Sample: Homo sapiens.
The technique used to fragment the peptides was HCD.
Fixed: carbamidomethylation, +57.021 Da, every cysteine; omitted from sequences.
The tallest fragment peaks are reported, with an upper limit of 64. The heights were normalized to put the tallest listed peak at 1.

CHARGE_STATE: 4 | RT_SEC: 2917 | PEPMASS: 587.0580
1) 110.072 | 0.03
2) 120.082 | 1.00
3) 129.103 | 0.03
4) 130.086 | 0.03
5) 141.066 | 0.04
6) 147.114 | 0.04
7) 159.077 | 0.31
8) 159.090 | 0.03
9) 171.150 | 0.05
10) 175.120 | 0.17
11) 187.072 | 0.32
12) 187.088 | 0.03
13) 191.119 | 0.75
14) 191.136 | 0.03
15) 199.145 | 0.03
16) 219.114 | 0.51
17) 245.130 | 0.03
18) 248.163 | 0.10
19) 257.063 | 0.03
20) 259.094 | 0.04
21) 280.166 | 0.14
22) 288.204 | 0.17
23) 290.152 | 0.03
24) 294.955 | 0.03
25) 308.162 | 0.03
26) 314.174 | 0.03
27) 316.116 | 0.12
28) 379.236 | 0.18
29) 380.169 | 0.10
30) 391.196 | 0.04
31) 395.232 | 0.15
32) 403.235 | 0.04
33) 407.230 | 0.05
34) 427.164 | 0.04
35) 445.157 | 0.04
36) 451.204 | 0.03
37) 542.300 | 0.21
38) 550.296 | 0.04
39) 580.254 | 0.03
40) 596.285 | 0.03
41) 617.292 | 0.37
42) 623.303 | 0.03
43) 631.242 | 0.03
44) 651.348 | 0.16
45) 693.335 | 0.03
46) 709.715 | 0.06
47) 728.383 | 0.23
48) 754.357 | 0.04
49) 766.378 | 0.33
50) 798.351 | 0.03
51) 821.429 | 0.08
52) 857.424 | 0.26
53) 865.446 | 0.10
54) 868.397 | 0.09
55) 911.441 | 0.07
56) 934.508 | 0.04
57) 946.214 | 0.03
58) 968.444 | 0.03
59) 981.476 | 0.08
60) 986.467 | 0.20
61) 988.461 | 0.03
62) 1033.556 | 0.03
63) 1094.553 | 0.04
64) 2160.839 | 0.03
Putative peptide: FAAGGGHAEIVQILLNHPETDR, 99%
PTMs: none
Molecular formula: C103H161N31O32
Precursor mass error: +4.5 ppm
Share of listed intensity explained: 43%
Bonds covered: 10 of 21
Protein: Krev interaction trapped protein 1 (KRIT1, O00522)
Protein's organism: Homo sapiens
Precursor neutral mass: 2344.203 Da
Order not shown by the fragments: F1-A2, G4-E9, V11-L14, P18-E19, T20-D21
Ions assigned:
mz,ion
120.08,imm. F
191.12,a(2)
219.11,b(2)
617.29,y(5)
175.12,y(1)
868.40,y(7)
981.48,y(8)
911.44,b(10)
754.36,y(6)
391.20,y(3)
798.35,b(9)
110.07,imm. H
314.17,int AEI
290.15,b(3)